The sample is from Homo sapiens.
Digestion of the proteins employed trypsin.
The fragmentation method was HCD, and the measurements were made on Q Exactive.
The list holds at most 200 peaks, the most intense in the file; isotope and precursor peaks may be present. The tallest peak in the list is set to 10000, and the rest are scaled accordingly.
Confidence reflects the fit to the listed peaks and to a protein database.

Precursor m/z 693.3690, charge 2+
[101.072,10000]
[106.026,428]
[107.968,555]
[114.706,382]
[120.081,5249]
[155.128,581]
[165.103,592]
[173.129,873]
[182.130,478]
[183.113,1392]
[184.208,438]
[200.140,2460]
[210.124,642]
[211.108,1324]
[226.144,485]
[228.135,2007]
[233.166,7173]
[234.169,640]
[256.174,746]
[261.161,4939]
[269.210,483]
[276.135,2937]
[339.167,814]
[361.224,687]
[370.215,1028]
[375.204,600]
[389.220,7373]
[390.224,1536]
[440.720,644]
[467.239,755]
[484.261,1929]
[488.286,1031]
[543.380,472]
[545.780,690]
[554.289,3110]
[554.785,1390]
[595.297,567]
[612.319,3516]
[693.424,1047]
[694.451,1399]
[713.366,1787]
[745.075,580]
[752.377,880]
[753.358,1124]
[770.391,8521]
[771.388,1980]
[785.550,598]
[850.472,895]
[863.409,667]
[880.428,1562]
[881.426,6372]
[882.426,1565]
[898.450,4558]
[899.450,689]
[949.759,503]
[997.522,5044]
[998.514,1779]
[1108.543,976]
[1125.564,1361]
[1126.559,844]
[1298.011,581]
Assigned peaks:
mz,ion
101.072,immonium Q
120.081,immonium F
155.128,y(1)+
200.140,internal QV-CO
228.135,internal QV
233.166,a(2)+
234.169,a(2)+ isotope
256.174,y(2)+
261.161,b(2)+
276.135,internal FQ
361.224,a(3)+
370.215,y(3)+
375.204,internal FQV
389.220,b(3)+
390.224,b(3)+ isotope
440.720,y(9)-H2O++
467.239,y(4)-NH3+
484.261,y(4)+
488.286,b(4)+
554.289,y(11)-H2O++
595.297,y(6)-NH3+
612.319,y(6)+
713.366,y(7)+
752.377,y(8)-H2O+
753.358,y(8)-NH3+
770.391,y(8)+
771.388,y(8)+ isotope
880.428,y(9)-H2O+
881.426,y(9)-NH3+
882.426,y(9)-NH3+ isotope
898.450,y(9)+
899.450,y(9)+ isotope
997.522,y(10)+
1108.543,y(11)-NH3+
1125.564,y(11)+
1126.559,y(11)+ isotope
Candidates, best first:
  LFQVQGTGANNTK[Label:13C(6)15N(2)], confident, 99%
Modifications: a heavy SILAC label on K13
Molecular formula: C53[13C]6H96N16[15N]2O20
Explained intensity: 83%
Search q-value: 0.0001
Source protein: Villin-1 (VIL1, P09327)
Measured neutral mass: 1384.723 Da